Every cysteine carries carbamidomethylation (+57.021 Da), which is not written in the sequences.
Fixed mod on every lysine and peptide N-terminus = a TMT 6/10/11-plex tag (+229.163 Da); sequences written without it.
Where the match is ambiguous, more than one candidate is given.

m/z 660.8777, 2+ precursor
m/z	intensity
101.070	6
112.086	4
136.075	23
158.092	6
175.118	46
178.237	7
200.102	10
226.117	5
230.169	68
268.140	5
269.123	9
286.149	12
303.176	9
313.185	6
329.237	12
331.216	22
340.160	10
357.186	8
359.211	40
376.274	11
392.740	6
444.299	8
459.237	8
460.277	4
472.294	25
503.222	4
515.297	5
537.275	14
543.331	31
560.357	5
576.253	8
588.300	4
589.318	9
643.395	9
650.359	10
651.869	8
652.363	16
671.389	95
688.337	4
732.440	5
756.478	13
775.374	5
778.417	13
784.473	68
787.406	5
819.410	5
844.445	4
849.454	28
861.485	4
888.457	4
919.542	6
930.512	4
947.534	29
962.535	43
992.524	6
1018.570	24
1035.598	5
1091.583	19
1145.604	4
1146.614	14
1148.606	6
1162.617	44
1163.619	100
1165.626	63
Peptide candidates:
#1 ELAQIYAQR - 99%
Mods: only the fixed ones
Calculated monoisotopic mass: 1319.7400 Da
Precursor mass error: +0.6 ppm
Share of listed intensity explained: 63%
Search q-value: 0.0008
Measured neutral mass: 1319.741 Da
Matched peaks:
101.070	6	imm Q
112.086	4	imm R-NH3
136.075	23	imm Y
158.092	6	y1-NH3
175.118	46	y1
178.237	7	?
200.102	10	internal-AQ
226.117	5	?
230.169	68	whole tag
268.140	5	?
269.123	9	?
286.149	12	y2-NH3
303.176	9	y2
313.185	6	internal-LAQ
329.237	12	?
331.216	22	a1
340.160	10	?
357.186	8	y3-NH3
359.211	40	b1
376.274	11	?
392.740	6	?
444.299	8	a2
459.237	8	?
460.277	4	?
472.294	25	b2
503.222	4	?
515.297	5	?
537.275	14	y4
543.331	31	b3
560.357	5	?
576.253	8	?
588.300	4	?
589.318	9	?
643.395	9	a4
650.359	10	y5
651.869	8	precursor-H2O++
652.363	16	precursor-NH3++
671.389	95	b4
688.337	4	?
732.440	5	?
756.478	13	a5
775.374	5	?
778.417	13	y6
784.473	68	b5
787.406	5	?
819.410	5	?
844.445	4	?
849.454	28	y7
861.485	4	?
888.457	4	?
919.542	6	a6
930.512	4	b6-NH3
947.534	29	b6
962.535	43	y8
992.524	6	?
1018.570	24	b7
1035.598	5	?
1091.583	19	?
1145.604	4	?
1146.614	14	?
1148.606	6	?
1162.617	44	?
1163.619	100	?
1165.626	63	?

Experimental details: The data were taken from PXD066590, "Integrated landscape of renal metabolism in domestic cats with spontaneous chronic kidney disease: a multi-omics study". This one is from Felis catus. Recorded for this sample: material: kidney cortex. The proteins had been digested by trypsin. The instrument in this experiment was Orbitrap Fusion Lumos.